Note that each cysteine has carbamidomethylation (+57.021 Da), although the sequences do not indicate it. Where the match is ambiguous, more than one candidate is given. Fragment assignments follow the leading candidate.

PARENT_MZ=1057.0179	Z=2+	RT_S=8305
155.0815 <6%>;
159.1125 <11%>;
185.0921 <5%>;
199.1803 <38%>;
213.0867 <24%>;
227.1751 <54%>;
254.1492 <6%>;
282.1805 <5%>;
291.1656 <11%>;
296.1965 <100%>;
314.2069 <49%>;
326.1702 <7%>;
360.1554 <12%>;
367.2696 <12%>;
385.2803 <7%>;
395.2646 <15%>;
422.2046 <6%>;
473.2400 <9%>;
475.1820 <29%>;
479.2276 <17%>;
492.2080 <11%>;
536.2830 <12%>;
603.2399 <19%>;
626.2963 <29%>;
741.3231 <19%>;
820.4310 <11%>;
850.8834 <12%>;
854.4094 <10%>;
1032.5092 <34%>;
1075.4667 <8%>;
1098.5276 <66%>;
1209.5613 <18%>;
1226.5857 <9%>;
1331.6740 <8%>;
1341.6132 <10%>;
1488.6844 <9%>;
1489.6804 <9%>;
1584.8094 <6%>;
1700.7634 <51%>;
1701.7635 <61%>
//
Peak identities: 185.0921 -> internal-PD-CO, 199.1803 -> a2, 213.0867 -> internal-PD, 227.1751 -> b2, 291.1656 -> y3, 296.1965 -> b3-H2O, 314.2069 -> b3, 360.1554 -> internal-PDF, 395.2646 -> b4-H2O, 422.2046 -> y4, 473.2400 -> internal-PFLD, 475.1820 -> internal-PDFD, 479.2276 -> y5, 603.2399 -> internal-PDFDQ, 626.2963 -> y6, 741.3231 -> y7, 850.8834 -> y15^2, 854.4094 -> y8, 1098.5276 -> y10, 1209.5613 -> y11-NH3, 1226.5857 -> y11, 1341.6132 -> y12, 1488.6844 -> y13, 1489.6804 -> y13 isotope, 1700.7634 -> y15, 1701.7635 -> y15 isotope
Top candidate: LLSVPDFDQPFLDFGMGSK, 0.99
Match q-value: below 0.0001 | Source protein: Uncharacterized protein (SPO2243, Q5LR86) | Position in protein: 83-101 | Precursor neutral mass: 2112.021 Da | Residues whose order the peaks leave open: P5-D6, P10-F11, G17-K19
Probable co-eluting peptide: GGIPIDVFYQTGPELPGVWIPDQGVPTYR (3+, m/z 1057.88): 536.2830 -> y4, 820.4310 -> y7, 1032.5092 -> y9, 1331.6740 -> y11, 1584.8094 -> y14

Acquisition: The study's record names Alteromonas macleodii and Ruegeria pomeroyi DSS-3. The sample: strain: DSS-3; material: cells; medium: acetate. Peptides were generated by digestion with trypsin. MS/MS acquired on Orbitrap Fusion.